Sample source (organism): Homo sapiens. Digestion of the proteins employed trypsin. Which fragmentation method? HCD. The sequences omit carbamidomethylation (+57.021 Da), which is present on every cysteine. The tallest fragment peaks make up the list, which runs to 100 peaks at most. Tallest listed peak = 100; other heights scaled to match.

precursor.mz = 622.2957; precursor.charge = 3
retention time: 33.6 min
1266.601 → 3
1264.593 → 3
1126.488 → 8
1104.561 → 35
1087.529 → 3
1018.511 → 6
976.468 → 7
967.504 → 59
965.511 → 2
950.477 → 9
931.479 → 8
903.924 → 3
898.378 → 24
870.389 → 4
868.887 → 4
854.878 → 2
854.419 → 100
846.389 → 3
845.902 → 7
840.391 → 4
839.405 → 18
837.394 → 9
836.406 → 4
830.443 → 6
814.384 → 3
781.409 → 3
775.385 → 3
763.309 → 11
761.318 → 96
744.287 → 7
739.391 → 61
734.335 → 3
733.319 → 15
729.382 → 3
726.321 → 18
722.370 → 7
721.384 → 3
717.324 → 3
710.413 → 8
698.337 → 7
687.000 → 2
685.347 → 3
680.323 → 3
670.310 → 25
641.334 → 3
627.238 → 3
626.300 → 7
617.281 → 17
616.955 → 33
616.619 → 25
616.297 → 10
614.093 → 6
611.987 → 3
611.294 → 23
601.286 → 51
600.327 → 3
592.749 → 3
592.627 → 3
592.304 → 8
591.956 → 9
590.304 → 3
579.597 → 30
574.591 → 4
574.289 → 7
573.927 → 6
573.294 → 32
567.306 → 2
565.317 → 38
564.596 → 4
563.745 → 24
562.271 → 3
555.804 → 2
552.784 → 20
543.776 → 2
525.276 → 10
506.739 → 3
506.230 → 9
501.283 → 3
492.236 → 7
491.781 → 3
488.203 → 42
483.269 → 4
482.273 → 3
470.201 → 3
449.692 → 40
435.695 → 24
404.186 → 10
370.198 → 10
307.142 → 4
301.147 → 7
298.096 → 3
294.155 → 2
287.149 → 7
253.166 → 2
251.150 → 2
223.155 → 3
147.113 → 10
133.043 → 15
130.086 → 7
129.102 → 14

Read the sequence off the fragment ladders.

Precursor record: m/z 622.2957 | charge 3+ | neutral mass 1863.865 Da.

Starting from water plus a proton (19.018), the y series reads from the C-terminus:
y1 147.113: +128.095 = K
y2 307.142: +160.029 = C(+57.02)
y3 470.201: +163.059 = Y
y4 626.300: +156.099 = R
y5 739.391: +113.091 = L/I
y6 854.419: +115.028 = D
y7 967.504: +113.085 = L/I
y8 1104.561: +137.057 = H
y9 1264.593: +160.032 = C(+57.02)
From the end of the y ladder to the whole peptide (MH+): 600.28 = a stretch of undetermined residues

Start at 1.007 (a proton) and follow the b series from the N-terminus:
b? 488.203: +487.196 = a stretch of undetermined residues
b? 601.286: +113.083 = L/I
b? 761.318: +160.032 = C(+57.02)
b? 898.378: +137.060 = H
b? 1126.488: +228.110 = possibly D + L/I, or E + V, or M + P (order not shown)

Combined: [487.196 Da]LCHLDLRYCK. These steps give only the mass of each gap. L = Leu or Ile.

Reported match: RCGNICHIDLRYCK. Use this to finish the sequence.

The gap of 487.196 is RC[Carbamidomethyl]GN, calculated 487.196.
Whole peptide: calculated 1863.865 Da, measured 1863.865.

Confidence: 0.99
Fragment ions: 854.419 -> y6 | 761.318 -> b6 | 739.391 -> y5 | 967.504 -> y7 | 601.286 -> b5 | 488.203 -> b4 | 449.692 -> b7(2+) | 1104.561 -> y8 | 616.955 -> parent-NH3(3+) 13C | 573.294 -> a5 | 616.619 -> parent-NH3(3+) | 898.378 -> b7 | 563.745 -> b9(2+) | 552.784 -> y8(2+) | 133.043 -> imm C(cam) | 733.319 -> a6 | 129.102 -> y1-H2O | 147.113 -> y1 | 616.297 -> parent-H2O(3+) | 370.198 -> y5(2+) | 837.394 -> y6-NH3 | 950.477 -> y7-NH3 | 506.230 -> b8(2+) | 1126.488 -> b9 | 626.300 -> y4 | 698.337 -> b11(2+) | 744.287 -> b6-NH3 | 722.370 -> y5-NH3 | 301.147 -> b5(2+) | 130.086 -> y1-NH3 | 307.142 -> y2 | 836.406 -> y6-H2O | 470.201 -> y3 | 223.155 -> int HI-CO | 298.096 -> int CH | 1087.529 -> y8-NH3 | 1264.593 -> y9 | 854.878 -> y13(2+) | 543.776 -> y8-H2O(2+) | 251.150 -> int HI